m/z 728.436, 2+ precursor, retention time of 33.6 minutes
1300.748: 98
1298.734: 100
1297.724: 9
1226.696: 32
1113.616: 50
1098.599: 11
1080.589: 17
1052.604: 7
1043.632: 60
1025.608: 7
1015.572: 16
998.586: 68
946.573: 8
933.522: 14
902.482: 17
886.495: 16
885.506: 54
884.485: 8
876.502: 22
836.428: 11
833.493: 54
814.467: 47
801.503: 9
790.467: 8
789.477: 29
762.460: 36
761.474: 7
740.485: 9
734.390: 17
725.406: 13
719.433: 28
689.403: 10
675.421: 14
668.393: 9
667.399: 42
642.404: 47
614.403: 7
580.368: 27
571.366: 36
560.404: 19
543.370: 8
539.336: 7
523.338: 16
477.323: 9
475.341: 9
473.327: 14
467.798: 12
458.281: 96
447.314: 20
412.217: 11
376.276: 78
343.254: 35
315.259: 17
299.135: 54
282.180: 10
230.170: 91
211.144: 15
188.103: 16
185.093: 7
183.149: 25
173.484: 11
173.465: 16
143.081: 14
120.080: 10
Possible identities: {"(tmt)-LN(deam)LAFSGFK(tmt)": "99%"}
Modified residues: a TMT 6/10/11-plex tag on the N-terminus, deamidation on N2 and a TMT 6/10/11-plex tag on K9 | Share of listed intensity explained: 49% | Bond coverage: 8 of 8 | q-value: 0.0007 | Measured neutral mass: 1454.857 Da | Stretches of unproven order: none
Peak identities: 120.080 is F immonium, 230.170 is tag ion, 315.259 is a1, 343.254 is b1, 376.276 is y1, 458.281 is b2, 543.370 is a3, 571.366 is b3, 580.368 is y3, 614.403 is a4, 642.404 is b4, 667.399 is y4, 719.433 is precursor-H2O^2+, 761.474 is a5, 789.477 is b5, 814.467 is y5, 876.502 is b6, 885.506 is y6, 933.522 is b7, 998.586 is y7, 1052.604 is a8, 1080.589 is b8, 1113.616 is y8

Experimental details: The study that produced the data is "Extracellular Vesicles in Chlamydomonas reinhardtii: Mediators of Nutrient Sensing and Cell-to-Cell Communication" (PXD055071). Species: Chlamydomonas reinhardtii. The study examines extracellular vesicles released by the green microalga Chlamydomonas reinhardtii at different growth stages and under nitrogen depletion. EV proteomes were compared across logarithmic growth, nitrogen depletion and plateau (stationary) stage cultures, each in triplicate. Sample conditions: material: extracellular vesicles from culture medium. Proteins were proteolysed with trypsin. Mass spectrometer Orbitrap Fusion, fragmentation HCD.